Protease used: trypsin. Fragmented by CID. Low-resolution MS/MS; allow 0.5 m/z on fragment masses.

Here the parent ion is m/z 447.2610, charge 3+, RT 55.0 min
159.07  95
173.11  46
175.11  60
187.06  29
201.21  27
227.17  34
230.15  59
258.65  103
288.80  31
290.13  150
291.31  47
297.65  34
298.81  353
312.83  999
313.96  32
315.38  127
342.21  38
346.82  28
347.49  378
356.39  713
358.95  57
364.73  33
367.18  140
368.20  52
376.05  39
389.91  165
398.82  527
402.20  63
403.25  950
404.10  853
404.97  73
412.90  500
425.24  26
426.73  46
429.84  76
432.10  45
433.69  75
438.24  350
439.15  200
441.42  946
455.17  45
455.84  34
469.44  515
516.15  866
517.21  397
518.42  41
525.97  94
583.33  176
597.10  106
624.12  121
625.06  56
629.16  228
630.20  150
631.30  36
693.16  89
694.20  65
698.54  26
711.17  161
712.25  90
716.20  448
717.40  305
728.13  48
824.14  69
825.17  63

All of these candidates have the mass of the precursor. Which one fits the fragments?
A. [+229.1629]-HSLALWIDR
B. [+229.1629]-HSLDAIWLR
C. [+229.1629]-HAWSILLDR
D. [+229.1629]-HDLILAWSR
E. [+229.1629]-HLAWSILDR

Result: C, [+229.1629]-HAWSILLDR. Ion matches (b and y): 9 for A, 5 for B, 20 for C, 4 for D and 11 for E.

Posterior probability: 99%
Assigned peaks:
- 312.83: b3²⁺
- 403.25: y3
- 441.42: prec-H2O³⁺
- 516.15: y4
- 356.39: b4²⁺
- 469.44: b6²⁺
- 412.90: b5²⁺
- 716.20: y6
- 517.21: y4 M+1
- 438.24: b2
- 629.16: y5
- 583.33: b8²⁺
- 711.17: b4
- 290.13: y2
- 367.18: b1
- 315.38: y5²⁺
- 624.12: b3
- 258.65: y4²⁺
- 159.07: W immonium
- 525.97: b7²⁺
- 712.25: b4 M+1
- 693.16: b4-H2O
- 175.11: y1
- 625.06: b3 M+1